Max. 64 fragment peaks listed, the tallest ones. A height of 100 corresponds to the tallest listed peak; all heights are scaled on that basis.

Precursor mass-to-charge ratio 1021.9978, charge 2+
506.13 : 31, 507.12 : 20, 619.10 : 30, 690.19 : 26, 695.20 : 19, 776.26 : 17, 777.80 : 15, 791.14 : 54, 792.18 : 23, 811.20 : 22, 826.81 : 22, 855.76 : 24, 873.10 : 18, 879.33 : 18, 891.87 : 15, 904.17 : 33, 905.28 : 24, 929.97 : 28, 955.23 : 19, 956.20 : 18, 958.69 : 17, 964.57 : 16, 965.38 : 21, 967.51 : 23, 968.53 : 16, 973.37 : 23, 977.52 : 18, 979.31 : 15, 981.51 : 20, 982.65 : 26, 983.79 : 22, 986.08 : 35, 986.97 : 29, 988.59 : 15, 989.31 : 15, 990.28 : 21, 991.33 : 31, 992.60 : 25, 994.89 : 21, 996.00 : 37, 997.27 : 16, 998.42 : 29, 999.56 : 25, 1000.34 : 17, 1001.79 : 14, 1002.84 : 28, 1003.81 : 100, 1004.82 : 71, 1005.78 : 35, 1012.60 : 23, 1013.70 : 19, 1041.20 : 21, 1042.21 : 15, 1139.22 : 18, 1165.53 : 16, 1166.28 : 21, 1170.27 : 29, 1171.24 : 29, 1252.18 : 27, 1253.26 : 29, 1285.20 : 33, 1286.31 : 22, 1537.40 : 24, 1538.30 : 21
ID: ALTTEEIDEHLTAISERD, secure
Calculated monoisotopic mass: 2041.9804 Da | Mass error: +0.3 ppm | Backbone bonds with an ion: 11 of 17 | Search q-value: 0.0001 | Observed mass: 2041.981 Da | Residues whose order the peaks leave open: T4-I7, S15-D18
Fragment ions:
506.13 → y4
619.10 → y5
690.19 → y6
791.14 → y7
792.18 → y7 M+1
873.10 → b8
879.33 → y15 2+
904.17 → y8
905.28 → y8 M+1
929.97 → y16 2+
986.08 → y17 2+
1012.60 → precursor-H2O 2+
1041.20 → y9
1042.21 → y9 M+1
1139.22 → b10
1170.27 → y10
1252.18 → b11
1285.20 → y11
1286.31 → y11 M+1
1537.40 → b14
1538.30 → b14 M+1

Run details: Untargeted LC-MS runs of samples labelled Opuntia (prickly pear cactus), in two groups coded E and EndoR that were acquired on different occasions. Peptides were produced with trypsin as the protease. The technique used to fragment the peptides was CID. Fragment tolerance: 0.5 m/z.